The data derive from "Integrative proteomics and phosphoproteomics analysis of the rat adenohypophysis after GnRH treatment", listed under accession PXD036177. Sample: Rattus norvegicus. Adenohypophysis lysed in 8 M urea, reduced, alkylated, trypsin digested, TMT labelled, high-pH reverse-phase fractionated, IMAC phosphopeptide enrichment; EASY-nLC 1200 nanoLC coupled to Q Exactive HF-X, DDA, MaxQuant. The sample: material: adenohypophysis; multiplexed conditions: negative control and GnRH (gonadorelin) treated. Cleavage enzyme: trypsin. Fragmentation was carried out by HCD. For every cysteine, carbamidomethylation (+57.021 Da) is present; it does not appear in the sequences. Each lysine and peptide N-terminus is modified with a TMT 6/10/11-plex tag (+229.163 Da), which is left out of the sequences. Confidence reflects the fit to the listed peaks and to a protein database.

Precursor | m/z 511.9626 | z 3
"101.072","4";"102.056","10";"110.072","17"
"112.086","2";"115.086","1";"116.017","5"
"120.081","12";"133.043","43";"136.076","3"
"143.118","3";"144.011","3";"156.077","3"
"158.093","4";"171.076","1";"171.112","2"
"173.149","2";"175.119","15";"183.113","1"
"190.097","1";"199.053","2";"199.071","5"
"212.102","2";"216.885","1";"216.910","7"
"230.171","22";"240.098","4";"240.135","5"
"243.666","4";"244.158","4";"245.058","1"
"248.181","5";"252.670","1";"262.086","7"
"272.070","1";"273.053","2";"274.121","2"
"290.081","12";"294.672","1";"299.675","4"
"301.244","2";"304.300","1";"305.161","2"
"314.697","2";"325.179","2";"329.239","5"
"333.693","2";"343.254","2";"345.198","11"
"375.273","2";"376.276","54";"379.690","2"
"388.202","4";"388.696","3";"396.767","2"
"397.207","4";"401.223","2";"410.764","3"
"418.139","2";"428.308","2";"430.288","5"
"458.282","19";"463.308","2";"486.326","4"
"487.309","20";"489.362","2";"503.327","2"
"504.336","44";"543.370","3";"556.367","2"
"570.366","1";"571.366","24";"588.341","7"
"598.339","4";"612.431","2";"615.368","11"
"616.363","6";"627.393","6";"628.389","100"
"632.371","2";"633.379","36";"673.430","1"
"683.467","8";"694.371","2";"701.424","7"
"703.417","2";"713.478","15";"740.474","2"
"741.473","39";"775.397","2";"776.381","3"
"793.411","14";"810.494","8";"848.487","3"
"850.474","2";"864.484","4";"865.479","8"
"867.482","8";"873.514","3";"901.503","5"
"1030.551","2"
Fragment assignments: 376.276 is y1, 504.336 is y2, 252.670 is y2(2+), 633.379 is y3, 793.411 is y4, 397.207 is y4(2+), 345.198 is b1, 458.282 is b2, 571.366 is b3, 628.389 is b4, 741.473 is b5, 901.503 is b6, 1030.551 is b7, 486.326 is y2-H2O, 487.309 is y2-NH3, 244.158 is y2-NH3(2+), 615.368 is y3-H2O, 775.397 is y4-H2O, 776.381 is y4-NH3, 388.202 is y4-H2O(2+), 388.696 is y4-NH3(2+), 430.288 is a2, 543.370 is a3, 713.478 is a5, 873.514 is a6, 143.118 is internal LG-CO, 171.112 is internal LG, 262.086 is internal CE-CO, 272.070 is internal CE-H2O, 274.121 is internal LC, 290.081 is internal CE, 418.139 is internal CEQ, 101.072 is Q immonium, 102.056 is E immonium, 133.043 is C(cam) immonium, 230.171 is intact tag
Suggested sequence: DLLGLCEQK [99%]
Mods: only the fixed ones | Error: +1.4 ppm | Matched intensity: 70% | Bonds covered: 8 of 8 | Neutral mass: 1532.866 Da